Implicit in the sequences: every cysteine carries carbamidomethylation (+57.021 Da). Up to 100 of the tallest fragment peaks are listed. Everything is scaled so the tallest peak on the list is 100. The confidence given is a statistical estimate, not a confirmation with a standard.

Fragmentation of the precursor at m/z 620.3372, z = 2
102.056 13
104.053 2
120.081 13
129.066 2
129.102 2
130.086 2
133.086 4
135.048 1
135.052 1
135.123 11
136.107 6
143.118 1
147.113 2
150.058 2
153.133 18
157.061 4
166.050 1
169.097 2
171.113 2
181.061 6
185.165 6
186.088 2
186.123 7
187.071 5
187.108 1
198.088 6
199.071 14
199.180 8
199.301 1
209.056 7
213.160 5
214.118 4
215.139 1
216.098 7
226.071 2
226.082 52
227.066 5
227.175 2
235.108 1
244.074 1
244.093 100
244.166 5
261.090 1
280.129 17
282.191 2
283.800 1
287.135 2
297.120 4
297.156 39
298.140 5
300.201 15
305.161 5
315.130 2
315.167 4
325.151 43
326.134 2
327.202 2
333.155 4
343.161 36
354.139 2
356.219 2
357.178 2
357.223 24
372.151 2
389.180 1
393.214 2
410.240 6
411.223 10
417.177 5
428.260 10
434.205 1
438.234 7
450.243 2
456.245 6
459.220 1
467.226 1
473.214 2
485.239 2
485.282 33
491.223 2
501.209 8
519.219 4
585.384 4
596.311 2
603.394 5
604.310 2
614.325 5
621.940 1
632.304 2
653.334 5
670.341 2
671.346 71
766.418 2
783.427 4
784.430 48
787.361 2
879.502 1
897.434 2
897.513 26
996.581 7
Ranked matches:
#1 ENVLIGEGAGFK(+6), probability 0.99
Mods: a heavy SILAC label on K12
Chemical formula: C49[13C]6H88N14O18
Error: -0.3 ppm
Explained intensity: 74%
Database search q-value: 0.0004
From protein: Medium-chain specific acyl-CoA dehydrogenase, mitochondrial (Acadm, P45952)
Position in protein: 260-271
Neutral mass: 1238.660 Da
Order not fixed by the main ion series: E1-N2
Identified fragments: y1 = 153.133 | y2 = 300.201 | y3 = 357.223 | y4 = 428.260 | y5 = 485.282 | y6 = 614.325 | y7 = 671.346 | y8 = 784.430 | y9 = 897.513 | y10 = 996.581 | b2 = 244.093 | b3 = 343.161 | b4 = 456.245 | y1-18 = 135.123 | y1-17 = 136.107 | y2-18 = 282.191 | y6-18 = 596.311 | y7-18 = 653.334 | y8-18 = 766.418 | y9-18 = 879.502 | b2-18 = 226.082 | b2-17 = 227.066 | b3-18 = 325.151 | b3-17 = 326.134 | b4-18 = 438.234 | a1 = 102.056 | a2 = 216.098 | a3 = 315.167 | internal GA = 129.066 | internal IG-28 = 143.118 | internal IG = 171.113 | internal VL-28 = 185.165 | internal GAG = 186.088 | internal NV-28 = 186.123 | internal GE = 187.071 | internal LI-28 = 199.180 | internal VL = 213.160 | internal NV = 214.118 | internal LI = 227.175 | internal GEGA = 315.130 | internal NVL = 327.202 | internal GAGF = 333.155 | internal IGEG = 357.178 | immonium F = 120.081

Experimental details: The analysed material came from Mus musculus. Conditions of this sample: treatment: germ-free. Peptides were generated by digestion with trypsin. Tandem mass spectra were obtained by HCD.